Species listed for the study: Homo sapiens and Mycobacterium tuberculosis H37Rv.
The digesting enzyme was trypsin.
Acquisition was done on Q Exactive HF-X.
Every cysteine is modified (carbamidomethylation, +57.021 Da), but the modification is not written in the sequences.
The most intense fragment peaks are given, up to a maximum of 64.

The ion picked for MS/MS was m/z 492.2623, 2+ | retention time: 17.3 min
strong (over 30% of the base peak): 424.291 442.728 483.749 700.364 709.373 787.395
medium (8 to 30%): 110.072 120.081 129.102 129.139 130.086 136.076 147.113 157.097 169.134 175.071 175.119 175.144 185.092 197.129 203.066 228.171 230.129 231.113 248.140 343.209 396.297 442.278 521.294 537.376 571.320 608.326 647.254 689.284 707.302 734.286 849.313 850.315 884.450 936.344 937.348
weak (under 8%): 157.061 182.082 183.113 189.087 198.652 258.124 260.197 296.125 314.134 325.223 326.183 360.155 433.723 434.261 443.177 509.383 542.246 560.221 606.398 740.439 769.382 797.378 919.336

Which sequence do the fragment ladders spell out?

Precursor m/z 492.2623 at 2+ works out to 982.510 Da neutral mass.

y series (read from the C-terminus; start 19.018, water plus a proton):
y1 175.119: +156.101 = R
y3 343.209: +168.090 = tentatively A + P, order unknown
y4 442.278: +99.069 = V
y5 571.320: +129.042 = E
y6 700.364: +129.044 = E
y7 787.395: +87.031 = S
y8 884.450: +97.055 = P
Subtract the last y ion from the whole peptide (MH+): 99.07 = V

Start at 1.007 (a proton) and follow the b series from the N-terminus:
b2 197.129: +196.122 = tentatively P + V, order unknown
b 542.246: +345.117 = an unresolved gap

Putting the steps together: VPSEEV<168.090>R. This is not a full sequence.

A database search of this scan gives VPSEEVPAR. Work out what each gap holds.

168.090 = PA (calculated 168.090)
The whole peptide comes to 982.508 Da, against 982.510 measured.

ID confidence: secure, 99%
Peak identities:
175.119  y1
343.209  y3
442.278  y4
571.320  y5
700.364  y6
787.395  y7
884.450  y8
442.728  y8++
197.129  b2
542.246  b5
326.183  y3-NH3
769.382  y7-H2O
433.723  y8-H2O++
169.134  a2
483.749  precursor-NH3++
296.125  int PSE-H2O
314.134  int PSE
443.177  int PSEE
Likely interfering peptide: QFTSSSSIK, 2+, precursor 492.75. Ions: y1 147.113, y2 260.197, y4 434.261, y5 521.294, y6 608.326, y7 709.373